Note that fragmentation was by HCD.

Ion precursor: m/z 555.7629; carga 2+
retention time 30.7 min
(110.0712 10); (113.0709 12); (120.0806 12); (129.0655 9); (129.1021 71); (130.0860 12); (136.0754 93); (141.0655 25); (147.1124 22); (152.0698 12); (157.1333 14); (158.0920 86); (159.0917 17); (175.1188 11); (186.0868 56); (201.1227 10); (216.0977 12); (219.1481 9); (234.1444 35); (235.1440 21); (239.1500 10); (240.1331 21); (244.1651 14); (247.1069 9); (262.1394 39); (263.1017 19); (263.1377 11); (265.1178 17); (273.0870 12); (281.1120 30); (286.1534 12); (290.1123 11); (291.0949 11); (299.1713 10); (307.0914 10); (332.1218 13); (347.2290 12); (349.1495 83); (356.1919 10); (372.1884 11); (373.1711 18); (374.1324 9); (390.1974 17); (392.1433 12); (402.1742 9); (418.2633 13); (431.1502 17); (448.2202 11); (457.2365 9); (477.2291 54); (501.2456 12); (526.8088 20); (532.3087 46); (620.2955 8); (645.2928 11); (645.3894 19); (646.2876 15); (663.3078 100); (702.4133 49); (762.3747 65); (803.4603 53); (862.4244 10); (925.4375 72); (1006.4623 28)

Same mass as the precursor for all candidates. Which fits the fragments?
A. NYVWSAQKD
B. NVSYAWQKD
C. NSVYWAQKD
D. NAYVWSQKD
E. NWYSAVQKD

(D)

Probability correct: 0.99
Peaks accounted for: imm. Y (136.0754), a2 (158.0920), imm. W (159.0917), b2 (186.0868), int SQ (216.0977), int YV-CO (235.1440), y2 (262.1394), int YV (263.1377), int VW (286.1534), b3-NH3 (332.1218), b3 (349.1495), y3-H2O (372.1884), y3-NH3 (373.1711), y3 (390.1974), int WSQ (402.1742), b4 (448.2202), y4 (477.2291), int VWSQ (501.2456), y5-H2O (645.2928), y5-NH3 (646.2876), y5 (663.3078), y6 (762.3747), y7 (925.4375)